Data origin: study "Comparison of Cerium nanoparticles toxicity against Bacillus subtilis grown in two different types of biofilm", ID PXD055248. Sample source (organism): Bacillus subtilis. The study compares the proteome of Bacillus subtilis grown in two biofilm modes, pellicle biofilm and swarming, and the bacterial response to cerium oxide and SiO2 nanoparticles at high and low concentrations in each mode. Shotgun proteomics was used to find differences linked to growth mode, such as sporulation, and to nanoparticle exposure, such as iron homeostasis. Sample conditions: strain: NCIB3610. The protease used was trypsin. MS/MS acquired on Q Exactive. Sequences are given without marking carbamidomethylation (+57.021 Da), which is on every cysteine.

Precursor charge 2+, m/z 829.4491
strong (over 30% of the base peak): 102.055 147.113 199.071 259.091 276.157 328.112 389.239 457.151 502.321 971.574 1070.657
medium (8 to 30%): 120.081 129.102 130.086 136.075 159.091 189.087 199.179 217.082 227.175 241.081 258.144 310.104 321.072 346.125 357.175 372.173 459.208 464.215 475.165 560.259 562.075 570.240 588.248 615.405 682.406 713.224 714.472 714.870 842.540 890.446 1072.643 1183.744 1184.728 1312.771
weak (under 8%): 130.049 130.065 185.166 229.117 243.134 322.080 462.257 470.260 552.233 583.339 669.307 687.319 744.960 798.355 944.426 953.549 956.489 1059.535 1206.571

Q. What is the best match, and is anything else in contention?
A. ESEELVEQVILIEK
Probability correct: 99%

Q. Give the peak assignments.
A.
m/z 102.055: a1
m/z 129.102: y1-18
m/z 130.086: y1-17
m/z 147.113: y1
m/z 189.087: a2
m/z 199.071: b2-18
m/z 199.179: internal IL-28
m/z 217.082: b2
m/z 227.175: internal IL
m/z 229.117: internal VE
m/z 241.081: internal EE-18
m/z 243.134: internal EL
m/z 258.144: y2-18
m/z 259.091: internal EE
m/z 276.157: y2
m/z 328.112: b3-18
m/z 346.125: b3
m/z 357.175: internal VEQ
m/z 389.239: y3
m/z 457.151: b4-18
m/z 459.208: internal SEEL
m/z 470.260: internal LVEQ
m/z 475.165: b4
m/z 502.321: y4
m/z 560.259: a5
m/z 570.240: b5-18
m/z 588.248: b5
m/z 615.405: y5
m/z 669.307: b6-18
m/z 687.319: b6
m/z 714.472: y6
m/z 798.355: b7-18
m/z 842.540: y7
m/z 944.426: b8
m/z 953.549: y8-18
m/z 971.574: y8
m/z 1070.657: y9
m/z 1183.744: y10
m/z 1312.771: y11

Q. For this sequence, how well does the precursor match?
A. The calculated m/z equals 829.4484; accordingly, the error equals +0.9 ppm.

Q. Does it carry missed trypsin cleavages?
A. No missed sites.

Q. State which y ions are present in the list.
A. y1, y2, y3, y4, y5, y6, y7, y8, y9, y10 and y11.

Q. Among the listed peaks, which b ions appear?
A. b2, b3, b4, b5, b6 and b8.